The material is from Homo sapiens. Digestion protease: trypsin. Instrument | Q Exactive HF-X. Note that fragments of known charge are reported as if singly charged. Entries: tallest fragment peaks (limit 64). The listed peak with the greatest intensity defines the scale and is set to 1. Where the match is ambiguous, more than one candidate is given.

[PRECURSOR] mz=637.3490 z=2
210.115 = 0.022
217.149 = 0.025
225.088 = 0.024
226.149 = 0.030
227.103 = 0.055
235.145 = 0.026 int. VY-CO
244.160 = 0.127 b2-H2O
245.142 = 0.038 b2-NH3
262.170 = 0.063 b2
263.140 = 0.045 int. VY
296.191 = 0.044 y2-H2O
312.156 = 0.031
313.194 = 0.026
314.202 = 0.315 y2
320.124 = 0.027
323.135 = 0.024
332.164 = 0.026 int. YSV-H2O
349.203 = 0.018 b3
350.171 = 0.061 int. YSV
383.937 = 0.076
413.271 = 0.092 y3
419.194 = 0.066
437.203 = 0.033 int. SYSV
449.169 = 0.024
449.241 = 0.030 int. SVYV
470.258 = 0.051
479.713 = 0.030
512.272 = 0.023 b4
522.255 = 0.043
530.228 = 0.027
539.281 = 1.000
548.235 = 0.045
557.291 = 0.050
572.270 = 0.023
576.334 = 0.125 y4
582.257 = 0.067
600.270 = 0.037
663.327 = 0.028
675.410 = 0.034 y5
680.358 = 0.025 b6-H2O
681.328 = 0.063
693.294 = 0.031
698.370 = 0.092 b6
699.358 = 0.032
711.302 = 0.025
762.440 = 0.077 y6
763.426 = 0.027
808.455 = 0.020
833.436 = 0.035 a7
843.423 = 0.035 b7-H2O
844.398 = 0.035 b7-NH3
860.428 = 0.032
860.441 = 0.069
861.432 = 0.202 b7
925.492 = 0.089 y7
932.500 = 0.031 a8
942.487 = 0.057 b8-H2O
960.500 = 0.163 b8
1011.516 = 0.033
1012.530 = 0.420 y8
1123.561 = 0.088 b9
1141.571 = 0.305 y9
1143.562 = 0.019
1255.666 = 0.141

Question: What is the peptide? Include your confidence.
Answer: K[+4.0251]ESYSVYVYK[+4.0251]
Match confidence: 99%

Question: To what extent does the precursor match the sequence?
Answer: Against the calculated m/z of 637.3494, the error is -0.6 ppm.

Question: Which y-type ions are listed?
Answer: y2, y3, y4, y5, y6, y7, y8 and y9.